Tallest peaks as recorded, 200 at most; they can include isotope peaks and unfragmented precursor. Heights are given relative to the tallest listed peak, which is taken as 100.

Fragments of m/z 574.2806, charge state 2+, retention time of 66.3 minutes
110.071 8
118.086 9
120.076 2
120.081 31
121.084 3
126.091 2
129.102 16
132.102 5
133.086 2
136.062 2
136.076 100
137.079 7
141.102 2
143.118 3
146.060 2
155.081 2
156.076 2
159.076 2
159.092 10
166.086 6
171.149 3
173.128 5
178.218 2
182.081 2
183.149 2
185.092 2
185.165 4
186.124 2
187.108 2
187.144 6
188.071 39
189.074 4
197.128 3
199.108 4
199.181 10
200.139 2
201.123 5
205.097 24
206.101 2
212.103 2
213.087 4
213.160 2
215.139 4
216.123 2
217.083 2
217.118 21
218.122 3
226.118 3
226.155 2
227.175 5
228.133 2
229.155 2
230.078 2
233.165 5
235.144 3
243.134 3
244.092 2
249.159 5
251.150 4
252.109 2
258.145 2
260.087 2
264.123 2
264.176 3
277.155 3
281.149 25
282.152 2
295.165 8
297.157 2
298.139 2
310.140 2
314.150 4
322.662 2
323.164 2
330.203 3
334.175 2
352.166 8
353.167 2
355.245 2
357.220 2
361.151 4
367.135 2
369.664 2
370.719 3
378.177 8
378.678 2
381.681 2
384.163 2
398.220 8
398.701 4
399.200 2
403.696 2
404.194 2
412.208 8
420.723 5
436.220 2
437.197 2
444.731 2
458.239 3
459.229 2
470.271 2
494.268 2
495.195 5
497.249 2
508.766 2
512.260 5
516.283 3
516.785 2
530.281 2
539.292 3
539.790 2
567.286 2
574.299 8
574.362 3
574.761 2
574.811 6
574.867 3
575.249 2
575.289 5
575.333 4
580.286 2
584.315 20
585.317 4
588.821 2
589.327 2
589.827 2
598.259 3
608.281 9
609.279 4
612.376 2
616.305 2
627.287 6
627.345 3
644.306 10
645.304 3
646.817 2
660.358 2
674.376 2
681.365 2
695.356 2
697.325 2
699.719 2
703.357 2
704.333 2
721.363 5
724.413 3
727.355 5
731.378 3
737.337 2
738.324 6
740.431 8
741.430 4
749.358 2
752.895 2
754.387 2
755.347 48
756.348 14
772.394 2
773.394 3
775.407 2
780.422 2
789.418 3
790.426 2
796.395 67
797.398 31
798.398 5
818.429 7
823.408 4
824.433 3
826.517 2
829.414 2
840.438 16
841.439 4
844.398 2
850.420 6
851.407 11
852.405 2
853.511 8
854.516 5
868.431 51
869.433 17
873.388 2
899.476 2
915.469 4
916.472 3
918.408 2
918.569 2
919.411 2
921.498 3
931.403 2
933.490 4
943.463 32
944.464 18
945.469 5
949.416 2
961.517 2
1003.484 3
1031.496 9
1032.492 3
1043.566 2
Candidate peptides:
#1 VVRDNPDFW, probability 90%
PTMs: none
Precursor error: +0.7 ppm
Intensity explained: 25%
Bond coverage: 7 of 8
Source protein: Protein YIPF4 (YIPF4, Q9BSR8)
Location: 108-116
Ion assignments: 120.08: imm F, 121.08: imm F M+1, 159.09: imm W, 171.15: a2, 205.10: y1, 206.10: y1 M+1, 352.17: y2, 353.17: y2 M+1, 355.25: b3, 398.70: b7++, 399.20: b7++ M+1, 470.27: b4, 567.29: b5-NH3, 584.32: b5, 585.32: b5 M+1, 681.37: b6, 796.40: b7, 797.40: b7 M+1, 798.40: b7 M+2, 915.47: a8, 916.47: a8 M+1, 931.40: y7-H2O, 943.46: b8, 944.46: b8 M+1, 945.47: b8 M+2, 949.42: y7

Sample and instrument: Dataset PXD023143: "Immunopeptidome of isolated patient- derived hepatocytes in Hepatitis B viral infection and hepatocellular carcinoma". This one is from Homo sapiens. Sample conditions: extract: HLA-I bound peptides (immunoprecipitation). Undigested sample; no protease applied. Instrument used: Orbitrap Fusion Lumos. Fragmentation used: HCD.